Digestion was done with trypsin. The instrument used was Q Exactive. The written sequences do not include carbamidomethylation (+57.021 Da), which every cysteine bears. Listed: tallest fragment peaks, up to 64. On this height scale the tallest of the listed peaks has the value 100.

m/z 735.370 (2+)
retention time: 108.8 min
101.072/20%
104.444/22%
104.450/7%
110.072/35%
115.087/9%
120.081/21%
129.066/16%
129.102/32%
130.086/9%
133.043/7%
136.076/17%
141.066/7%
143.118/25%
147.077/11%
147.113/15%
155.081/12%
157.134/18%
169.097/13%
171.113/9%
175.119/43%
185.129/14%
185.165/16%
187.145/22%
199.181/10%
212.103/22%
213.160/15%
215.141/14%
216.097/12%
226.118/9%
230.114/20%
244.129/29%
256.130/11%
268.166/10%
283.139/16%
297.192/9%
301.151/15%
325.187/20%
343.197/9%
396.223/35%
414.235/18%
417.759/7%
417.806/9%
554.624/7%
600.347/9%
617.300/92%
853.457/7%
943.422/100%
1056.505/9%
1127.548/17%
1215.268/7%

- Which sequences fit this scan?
  GATIAIPNDPSNSGR, very high

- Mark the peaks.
  175.119 is y1 +R, 617.300 is y6, 943.422 is y9 +PND, 1056.505 is y10 +I, 1127.548 is y11 +A, 129.066 is b2 +GA, 230.114 is b3 +T, 343.197 is b4 +I, 414.235 is b5 +A, 212.103 is b3-H2O, 325.187 is b4-H2O, 396.223 is b5-H2O, 101.072 is a2, 157.134 is internal IA-CO, 185.129 is internal IA, 187.145 is internal TI-CO, 215.141 is internal TI

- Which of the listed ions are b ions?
  b2, b3, b4 and b5.

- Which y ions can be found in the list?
  y1, y6, y9, y10 and y11.

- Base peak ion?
  The m/z 943.422 peak is y9, meaning the last 9 residues (PNDPSNSGR), charge 1+.

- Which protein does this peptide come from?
  Lipoprotein, YaeC family (L490_4343, A0ABR4RLN1), residues 121 to 135.